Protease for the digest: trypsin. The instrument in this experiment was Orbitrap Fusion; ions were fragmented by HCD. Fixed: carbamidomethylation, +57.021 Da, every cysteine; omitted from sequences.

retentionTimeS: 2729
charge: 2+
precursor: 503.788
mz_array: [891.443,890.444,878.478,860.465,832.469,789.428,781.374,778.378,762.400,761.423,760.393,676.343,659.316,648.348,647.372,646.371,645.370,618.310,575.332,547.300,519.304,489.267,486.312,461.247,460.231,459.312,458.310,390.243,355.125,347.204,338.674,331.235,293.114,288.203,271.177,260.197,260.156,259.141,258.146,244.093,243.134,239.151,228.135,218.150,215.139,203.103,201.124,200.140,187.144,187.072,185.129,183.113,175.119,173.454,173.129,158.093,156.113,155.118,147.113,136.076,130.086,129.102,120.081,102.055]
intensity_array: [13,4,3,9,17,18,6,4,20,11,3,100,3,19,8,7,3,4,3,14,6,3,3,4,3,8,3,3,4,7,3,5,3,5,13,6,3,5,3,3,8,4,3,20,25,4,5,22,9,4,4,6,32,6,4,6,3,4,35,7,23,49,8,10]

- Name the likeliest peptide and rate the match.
    VRGSFEIAK [98%]

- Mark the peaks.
  102.06: immonium E; 120.08: immonium F; 129.10: y(1)-H2O; 130.09: y(1)-NH3; 147.11: y(1); 200.14: y(2)-H2O; 201.12: y(2)-NH3; 218.15: y(2); 239.15: b(2)-NH3; 331.24: y(3); 338.67: b(6)++; 519.30: a(5); 547.30: b(5); 648.35: a(6); 659.32: b(6)-NH3; 676.34: b(6); 789.43: b(7); 832.47: a(8); 860.47: b(8)

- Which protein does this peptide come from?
  Leucine--tRNA ligase (leuS, Q8RIQ3), residues 807 to 815.

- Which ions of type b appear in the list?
  b5, b6, b7 and b8.

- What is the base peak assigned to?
  That's b(6) at m/z 676.343, in other words the first 6 residues (VRGSFE), charge 1+.